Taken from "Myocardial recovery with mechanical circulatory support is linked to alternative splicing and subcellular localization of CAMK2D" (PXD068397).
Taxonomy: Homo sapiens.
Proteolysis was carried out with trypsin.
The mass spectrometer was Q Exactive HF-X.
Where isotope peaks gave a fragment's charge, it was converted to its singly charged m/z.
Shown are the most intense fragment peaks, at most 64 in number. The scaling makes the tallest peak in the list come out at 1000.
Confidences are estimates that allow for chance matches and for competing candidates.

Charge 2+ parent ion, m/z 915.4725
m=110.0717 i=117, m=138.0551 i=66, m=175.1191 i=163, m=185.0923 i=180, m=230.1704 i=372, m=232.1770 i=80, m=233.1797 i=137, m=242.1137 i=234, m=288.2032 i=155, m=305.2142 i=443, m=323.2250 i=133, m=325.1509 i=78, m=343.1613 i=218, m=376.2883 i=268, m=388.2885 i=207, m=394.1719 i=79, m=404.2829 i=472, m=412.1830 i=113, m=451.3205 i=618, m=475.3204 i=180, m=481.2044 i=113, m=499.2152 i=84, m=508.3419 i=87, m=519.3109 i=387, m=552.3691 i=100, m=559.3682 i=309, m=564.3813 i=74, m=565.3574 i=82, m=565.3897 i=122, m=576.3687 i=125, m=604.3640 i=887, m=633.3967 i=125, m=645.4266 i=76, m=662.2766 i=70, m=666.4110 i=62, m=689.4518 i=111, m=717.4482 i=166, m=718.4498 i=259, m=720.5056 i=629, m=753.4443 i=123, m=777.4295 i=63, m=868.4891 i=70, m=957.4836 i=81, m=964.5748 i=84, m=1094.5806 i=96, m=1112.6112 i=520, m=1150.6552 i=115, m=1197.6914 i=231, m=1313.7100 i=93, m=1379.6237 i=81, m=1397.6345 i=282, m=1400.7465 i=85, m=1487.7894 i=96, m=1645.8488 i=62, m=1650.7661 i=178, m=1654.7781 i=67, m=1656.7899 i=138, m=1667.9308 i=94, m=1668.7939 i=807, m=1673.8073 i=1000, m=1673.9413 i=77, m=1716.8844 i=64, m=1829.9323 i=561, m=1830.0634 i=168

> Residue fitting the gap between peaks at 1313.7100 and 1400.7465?
Taking the difference yields 87.0365, in agreement with serine (S), residue mass 87.0320.

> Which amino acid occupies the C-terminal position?
Lysine, i.e. K.

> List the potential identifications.
- [+42.0106]-AAGTSSYWEDLRK[+304.2071]	0.99

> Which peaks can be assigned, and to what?
* 451.3205 = y(1)
* 720.5056 = y(3)
* 964.5748 = y(5)
* 1150.6552 = y(6)
* 1313.7100 = y(7)
* 1400.7465 = y(8)
* 1487.7894 = y(9)
* 1645.8488 = y(11)
* 1716.8844 = y(12)
* 185.0923 = b(2)
* 242.1137 = b(3)
* 343.1613 = b(4)
* 1379.6237 = b(12)
* 325.1509 = b(4)-18
* 412.1830 = b(5)-18
* 499.2152 = b(6)-18
* 662.2766 = b(7)-18
* 1829.9323 = p
* 305.2142 = cleaved tag

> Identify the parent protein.
Golgi SNAP receptor complex member 1 (GOSR1, O95249), residues 2 to 14.

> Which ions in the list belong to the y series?
y1, y3, y5, y6, y7, y8, y9, y11 and y12.